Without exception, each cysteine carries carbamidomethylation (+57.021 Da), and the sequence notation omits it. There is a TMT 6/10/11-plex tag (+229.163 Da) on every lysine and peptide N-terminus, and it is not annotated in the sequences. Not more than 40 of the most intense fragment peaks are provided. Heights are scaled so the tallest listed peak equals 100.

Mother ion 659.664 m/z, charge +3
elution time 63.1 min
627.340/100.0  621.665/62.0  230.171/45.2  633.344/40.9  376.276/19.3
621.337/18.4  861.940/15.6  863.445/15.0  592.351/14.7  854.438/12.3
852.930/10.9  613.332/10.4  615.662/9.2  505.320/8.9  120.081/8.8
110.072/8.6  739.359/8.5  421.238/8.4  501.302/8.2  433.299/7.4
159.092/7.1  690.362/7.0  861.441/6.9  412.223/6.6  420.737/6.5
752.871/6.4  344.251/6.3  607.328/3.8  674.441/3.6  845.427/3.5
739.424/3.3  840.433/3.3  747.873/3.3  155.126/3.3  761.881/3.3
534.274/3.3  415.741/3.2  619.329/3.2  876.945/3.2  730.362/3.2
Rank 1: RDRNS[Phospho]WGGFSEK
Assignment confidence: 0.90
PTMs: phosphorylation on S5; Molecular formula: C77[13C]8H132N23[15N]2O27P; Calculated monoisotopic mass: 1975.9671 Da; Intensity explained: 23%; Bonds covered: 5 of 11; Species: Mus musculus; Neutral mass: 1975.970 Da; Residues the ladder does not order: R1-D2, R3-G8
Labelled peaks:
m/z 120.08: imm. F
m/z 159.09: imm. W
m/z 230.17: intact tag
m/z 376.28: y1
m/z 420.74: b5-H3PO4++
m/z 501.30: b2
m/z 505.32: y2
m/z 592.35: y3
m/z 739.42: y4

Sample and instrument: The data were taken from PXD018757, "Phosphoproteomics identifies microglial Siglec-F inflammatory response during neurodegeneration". Sample origin: Mus musculus. The sample: method: TMT labelled, phosphopeptide enrichment, LC-MS/MS. The peptides result from digestion with trypsin. Dissociation method: HCD.